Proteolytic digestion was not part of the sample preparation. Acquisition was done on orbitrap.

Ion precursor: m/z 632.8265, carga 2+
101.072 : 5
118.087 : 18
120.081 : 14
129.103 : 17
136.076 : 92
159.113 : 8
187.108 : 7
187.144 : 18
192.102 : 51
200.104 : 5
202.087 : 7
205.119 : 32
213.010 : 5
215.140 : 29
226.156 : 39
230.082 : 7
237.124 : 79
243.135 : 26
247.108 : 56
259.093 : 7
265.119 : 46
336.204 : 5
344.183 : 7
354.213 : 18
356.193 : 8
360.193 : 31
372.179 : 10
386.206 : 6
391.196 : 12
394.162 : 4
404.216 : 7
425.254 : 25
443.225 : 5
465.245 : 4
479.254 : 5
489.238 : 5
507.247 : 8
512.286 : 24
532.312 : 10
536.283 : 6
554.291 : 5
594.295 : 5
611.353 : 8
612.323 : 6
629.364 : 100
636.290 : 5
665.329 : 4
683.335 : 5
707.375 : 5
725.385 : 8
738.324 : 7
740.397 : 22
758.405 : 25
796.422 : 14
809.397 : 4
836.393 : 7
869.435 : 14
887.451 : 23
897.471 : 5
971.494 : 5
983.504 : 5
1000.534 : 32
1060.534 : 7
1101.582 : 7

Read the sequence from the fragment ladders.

Given a precursor m/z of 632.8265 and a charge of 2+, the neutral mass equals 1263.638 Da.

Take water plus a proton (19.018) as the start and read the y series from the C-terminus:
y1 118.087: +99.069 = V
y2 205.119: +87.032 = S
y4 404.216: +199.097 = possibly A + Q (order not shown)
y5 532.312: +128.096 = K
y6 629.364: +97.052 = P
y7 758.405: +129.041 = E
y8 887.451: +129.046 = E
y9 1000.534: +113.083 = L/I
y10 1101.582: +101.048 = T
From the end of the y ladder to the whole peptide (MH+): 163.06 = Y

Start at 1.007 (a proton) and follow the b series from the N-terminus:
b2 265.119: +264.112 = possibly T + Y (order not shown)
b4 507.247: +242.128 = possibly E + L/I, or K + N (order not shown)
b5 636.290: +129.043 = E
b(n) 1060.534: +424.244 = a stretch that the mass alone does not identify
End of the b ladder to MH+ - H2O: 186.10 = possibly S + V (order not shown)

What the steps support is YTLEEPK<199.097>SV; they leave the rest open. Mass does not tell L from I, so L stands for either.

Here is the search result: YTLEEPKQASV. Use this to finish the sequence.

- QA: calculated 199.096, observed 199.097
The peptide's calculated mass is 1263.635 Da.

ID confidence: 99%
Explained peaks: Imm-Q (101.072), y1 (118.087), Imm-Y (136.076), y2-H2O (187.108), int. TL-CO (187.144), int. QA (200.104), y2 (205.119), int. TL (215.140), int. PK (226.156), a2 (237.124), int. LE (243.135), b2-H2O (247.108), int. EE (259.093), b2 (265.119), int. TLE (344.183), int. PKQ (354.213), b3-H2O (360.193), int. LEE (372.179), y4-H2O (386.206), y4 (404.216), int. PKQA (425.254), a4 (479.254), b4-H2O (489.238), b4 (507.247), int. PKQAS (512.286), y5 (532.312), y6-H2O (611.353), y6 (629.364), b5 (636.290), y7-H2O (740.397), y7 (758.405), y8-H2O (869.435), y8 (887.451), b8-H2O (971.494), y9-NH3 (983.504), y9 (1000.534), b9 (1060.534), y10 (1101.582)